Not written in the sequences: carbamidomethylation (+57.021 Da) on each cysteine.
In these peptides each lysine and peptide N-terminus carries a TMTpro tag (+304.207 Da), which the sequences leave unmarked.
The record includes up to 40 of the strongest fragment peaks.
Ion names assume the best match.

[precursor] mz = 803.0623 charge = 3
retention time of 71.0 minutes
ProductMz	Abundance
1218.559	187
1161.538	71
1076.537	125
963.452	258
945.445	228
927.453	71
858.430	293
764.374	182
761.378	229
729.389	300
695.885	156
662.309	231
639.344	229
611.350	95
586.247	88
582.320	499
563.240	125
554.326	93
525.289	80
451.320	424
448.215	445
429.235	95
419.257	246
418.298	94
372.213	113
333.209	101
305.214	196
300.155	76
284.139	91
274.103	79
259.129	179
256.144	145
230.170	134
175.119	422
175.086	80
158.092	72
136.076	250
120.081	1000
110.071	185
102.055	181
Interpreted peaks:
Imm-E: 102.055
Imm-F: 120.081
Imm-Y: 136.076
y1-NH3: 158.092
y1: 175.119
TDG internal: 274.103
whole tag: 305.214
b1: 419.257
y4: 448.215
a2: 554.326
y5: 563.240
b2: 582.320
y6: 662.309
b3: 729.389
y7: 761.378
b4: 858.430
b5-H2O: 927.453
y8: 963.452
y9: 1076.537
b7: 1161.538
b8: 1218.559
First choice: NYFESTDGLIW[+15.9949]VVDSADR
How sure: highly likely
Could also be: none
Monoisotopic mass: 2406.1664 Da
Mass error: -0.6 ppm
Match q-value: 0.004
From protein: ADP-ribosylation factor-like protein 2 (ARL2, P36404)
Position in protein: 79-96
Measured neutral mass: 2406.165 Da

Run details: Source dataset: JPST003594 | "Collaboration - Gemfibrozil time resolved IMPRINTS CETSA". Sample species: Homo sapiens. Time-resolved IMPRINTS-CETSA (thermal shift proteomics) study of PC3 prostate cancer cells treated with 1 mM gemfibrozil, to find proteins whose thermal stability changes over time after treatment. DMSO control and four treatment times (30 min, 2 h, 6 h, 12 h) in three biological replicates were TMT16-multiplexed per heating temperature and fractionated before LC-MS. The sample: strain: PC3; fraction: 8. The peptides result from digestion with trypsin. Fragmentation by HCD; spectra measured on Q Exactive.